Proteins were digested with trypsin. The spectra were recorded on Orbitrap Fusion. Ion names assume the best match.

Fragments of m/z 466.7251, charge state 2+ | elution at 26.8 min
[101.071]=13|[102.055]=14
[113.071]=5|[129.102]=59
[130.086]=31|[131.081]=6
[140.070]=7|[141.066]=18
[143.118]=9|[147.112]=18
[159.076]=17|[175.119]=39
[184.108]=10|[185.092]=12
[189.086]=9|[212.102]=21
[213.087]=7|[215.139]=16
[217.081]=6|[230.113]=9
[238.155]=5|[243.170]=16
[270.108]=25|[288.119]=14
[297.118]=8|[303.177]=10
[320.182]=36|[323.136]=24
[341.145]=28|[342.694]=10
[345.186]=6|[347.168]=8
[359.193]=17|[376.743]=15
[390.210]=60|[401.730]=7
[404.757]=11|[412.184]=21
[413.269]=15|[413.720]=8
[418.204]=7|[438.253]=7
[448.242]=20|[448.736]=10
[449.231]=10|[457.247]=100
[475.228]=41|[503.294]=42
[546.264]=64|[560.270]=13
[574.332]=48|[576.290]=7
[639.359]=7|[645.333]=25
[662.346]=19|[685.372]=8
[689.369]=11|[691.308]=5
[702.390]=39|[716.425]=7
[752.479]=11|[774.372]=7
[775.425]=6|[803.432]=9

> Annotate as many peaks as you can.
102.055 (Imm-E) | 131.081 (a2+) | 141.066 (b2-H2O+) | 159.076 (b2+) | 175.119 (y1+) | 270.108 (b3-H2O+) | 288.119 (b3+) | 347.168 (y3+) | 418.204 (y4+) | 475.228 (y5+) | 546.264 (y6+) | 645.333 (y7+) | 774.372 (y8+)

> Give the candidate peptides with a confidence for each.
#1 GTEVAGAGDR (very high, 99%)

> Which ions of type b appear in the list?
b2 and b3.

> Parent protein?
Cardiolipin synthase (cls, A0AA41FHS8, Enterocloster citroniae), residues 325 to 334.

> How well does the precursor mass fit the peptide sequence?
Error in ppm: -0.3 (calculated m/z 466.7252).